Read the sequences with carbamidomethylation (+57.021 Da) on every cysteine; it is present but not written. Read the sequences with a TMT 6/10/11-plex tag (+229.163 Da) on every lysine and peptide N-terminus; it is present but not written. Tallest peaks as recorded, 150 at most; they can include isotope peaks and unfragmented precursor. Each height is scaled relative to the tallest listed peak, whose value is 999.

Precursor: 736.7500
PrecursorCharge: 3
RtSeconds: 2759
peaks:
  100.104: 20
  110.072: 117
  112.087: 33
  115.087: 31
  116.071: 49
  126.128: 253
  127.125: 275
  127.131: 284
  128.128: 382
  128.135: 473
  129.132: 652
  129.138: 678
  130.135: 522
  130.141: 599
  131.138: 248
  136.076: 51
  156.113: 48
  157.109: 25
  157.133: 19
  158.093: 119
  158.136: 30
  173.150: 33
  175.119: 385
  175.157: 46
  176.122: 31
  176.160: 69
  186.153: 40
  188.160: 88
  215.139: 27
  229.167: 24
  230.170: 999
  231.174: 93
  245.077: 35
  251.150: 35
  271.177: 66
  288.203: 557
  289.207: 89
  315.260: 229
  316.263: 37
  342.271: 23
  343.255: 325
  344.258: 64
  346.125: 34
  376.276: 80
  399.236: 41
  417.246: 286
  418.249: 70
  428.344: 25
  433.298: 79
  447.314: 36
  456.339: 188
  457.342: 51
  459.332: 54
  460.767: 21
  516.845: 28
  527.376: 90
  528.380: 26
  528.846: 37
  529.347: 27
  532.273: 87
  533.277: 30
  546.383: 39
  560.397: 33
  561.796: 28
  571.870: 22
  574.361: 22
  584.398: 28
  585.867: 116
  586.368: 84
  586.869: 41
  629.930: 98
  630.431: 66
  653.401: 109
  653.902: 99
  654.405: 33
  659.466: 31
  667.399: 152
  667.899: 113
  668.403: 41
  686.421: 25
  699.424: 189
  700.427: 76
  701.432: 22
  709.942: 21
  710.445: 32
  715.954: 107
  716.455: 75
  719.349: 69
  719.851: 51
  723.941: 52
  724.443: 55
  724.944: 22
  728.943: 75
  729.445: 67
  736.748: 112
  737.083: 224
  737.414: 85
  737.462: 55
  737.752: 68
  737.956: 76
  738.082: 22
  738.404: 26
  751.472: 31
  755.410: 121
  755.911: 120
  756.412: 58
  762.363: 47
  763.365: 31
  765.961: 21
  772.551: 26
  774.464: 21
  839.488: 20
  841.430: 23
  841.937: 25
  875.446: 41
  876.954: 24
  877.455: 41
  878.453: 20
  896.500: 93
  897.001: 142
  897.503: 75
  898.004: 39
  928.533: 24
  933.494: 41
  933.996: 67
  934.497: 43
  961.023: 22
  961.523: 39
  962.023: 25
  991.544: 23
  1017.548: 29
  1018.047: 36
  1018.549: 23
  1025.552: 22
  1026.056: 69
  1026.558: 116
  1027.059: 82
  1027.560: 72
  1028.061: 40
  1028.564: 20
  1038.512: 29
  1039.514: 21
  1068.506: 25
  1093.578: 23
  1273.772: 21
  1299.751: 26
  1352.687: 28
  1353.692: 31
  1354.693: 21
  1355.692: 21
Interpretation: ILAGDKNYITEDELR - 99%
Modified residues: only the fixed ones; Molecular formula: C92[13C]8H164N22[15N]2O31; Precursor error: +3.5 ppm; Bonds covered: 14 of 14; Protein: Alpha-actinin-1 (Actn1, Q7TPR4); Residues: 835-849; Species: Mus musculus
Fragment assignments: {"112.087": "imm. R-NH3", "126.128": "tag reporter", "127.125": "tag reporter", "127.131": "tag reporter", "128.128": "tag reporter", "128.135": "tag reporter", "129.132": "tag reporter", "129.138": "tag reporter", "130.135": "tag reporter", "130.141": "tag reporter", "131.138": "tag reporter", "136.076": "imm. Y", "157.109": "y1-H2O", "158.093": "y1-NH3", "175.119": "y1", "176.122": "y1 13C", "215.139": "internal IT", "230.170": "intact tag", "231.174": "intact tag 13C", "245.077": "internal ED", "271.177": "y2-NH3", "288.203": "y2", "289.207": "y2 13C", "315.260": "a1", "316.263": "a1 13C", "343.255": "b1", "344.258": "b1 13C", "346.125": "internal TED", "399.236": "y3-H2O", "417.246": "y3", "418.249": "y3 13C", "428.344": "a2", "456.339": "b2", "457.342": "b2 13C", "527.376": "b3", "528.380": "b3 13C", "528.846": "b6²⁺", "529.347": "b6²⁺ 13C", "532.273": "y4", "533.277": "y4 13C", "584.398": "b4", "585.867": "b7²⁺", "586.368": "b7²⁺ 13C", "586.869": "b7²⁺ 13C2", "667.399": "b8²⁺", "667.899": "b8²⁺ 13C", "668.403": "b8²⁺ 13C2", "699.424": "b5", "700.427": "b5 13C", "701.432": "b5 13C2", "723.941": "b9²⁺", "724.443": "b9²⁺ 13C", "724.944": "b9²⁺ 13C2", "736.748": "prec³⁺", "737.083": "prec³⁺ 13C", "737.414": "prec³⁺ 13C2", "737.752": "prec³⁺ 13C3", "755.410": "y10²⁺", "755.911": "y10²⁺ 13C", "756.412": "y10²⁺ 13C2", "762.363": "y6", "763.365": "y6 13C", "774.464": "b10²⁺", "841.430": "y12²⁺", "841.937": "y12²⁺ 13C", "875.446": "y7", "876.954": "y13²⁺", "877.455": "y13²⁺ 13C", "896.500": "b12²⁺", "897.001": "b12²⁺ 13C", "897.503": "b12²⁺ 13C2", "898.004": "b12²⁺ 13C3", "933.494": "y14²⁺", "933.996": "y14²⁺ 13C", "934.497": "y14²⁺ 13C2", "961.023": "b13²⁺", "961.523": "b13²⁺ 13C", "962.023": "b13²⁺ 13C2", "1038.512": "y8", "1039.514": "y8 13C"}

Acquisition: Organism(s): Mus musculus. Proteolytic enzyme: trypsin. Run on Q Exactive, fragmented with HCD.